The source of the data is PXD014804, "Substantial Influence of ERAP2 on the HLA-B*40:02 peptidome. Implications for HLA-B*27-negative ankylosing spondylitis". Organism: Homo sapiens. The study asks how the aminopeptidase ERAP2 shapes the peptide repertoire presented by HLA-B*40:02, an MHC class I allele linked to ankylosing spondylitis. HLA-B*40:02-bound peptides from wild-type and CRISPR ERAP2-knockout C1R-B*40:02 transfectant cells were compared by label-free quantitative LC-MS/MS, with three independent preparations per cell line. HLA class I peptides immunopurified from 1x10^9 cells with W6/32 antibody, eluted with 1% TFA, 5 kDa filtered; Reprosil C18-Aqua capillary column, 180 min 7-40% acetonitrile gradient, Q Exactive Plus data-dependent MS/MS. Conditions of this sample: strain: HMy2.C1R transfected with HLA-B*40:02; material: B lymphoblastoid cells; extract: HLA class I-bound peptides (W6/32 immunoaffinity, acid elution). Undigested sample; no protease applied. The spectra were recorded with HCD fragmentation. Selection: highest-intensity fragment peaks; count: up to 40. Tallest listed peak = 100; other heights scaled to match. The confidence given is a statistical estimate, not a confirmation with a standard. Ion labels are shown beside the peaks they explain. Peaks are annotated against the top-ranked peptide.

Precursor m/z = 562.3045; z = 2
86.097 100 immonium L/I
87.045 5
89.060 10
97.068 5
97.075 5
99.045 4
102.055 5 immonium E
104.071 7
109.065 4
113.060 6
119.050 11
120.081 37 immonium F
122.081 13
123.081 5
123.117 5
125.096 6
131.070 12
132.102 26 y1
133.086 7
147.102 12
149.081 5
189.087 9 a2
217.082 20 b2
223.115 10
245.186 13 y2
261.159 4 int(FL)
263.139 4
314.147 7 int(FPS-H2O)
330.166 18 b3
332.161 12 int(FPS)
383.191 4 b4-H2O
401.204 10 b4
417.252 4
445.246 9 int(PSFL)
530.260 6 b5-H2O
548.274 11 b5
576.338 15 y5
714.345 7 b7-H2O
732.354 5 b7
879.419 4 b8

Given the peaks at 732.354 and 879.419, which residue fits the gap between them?
The spacing comes out at 147.065. That corresponds to phenylalanine (F), residue mass 147.068.

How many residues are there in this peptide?
A total of 10 residues.

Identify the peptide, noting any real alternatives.
SELAFPSFLL, 99%

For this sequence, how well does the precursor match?
Referenced to the computed m/z of 562.3053, the error is -1.5 ppm.

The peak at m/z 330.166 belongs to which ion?
m/z 330.166: b3, the first 3 residues (SEL), charge 1+.

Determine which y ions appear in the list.
y1, y2 and y5.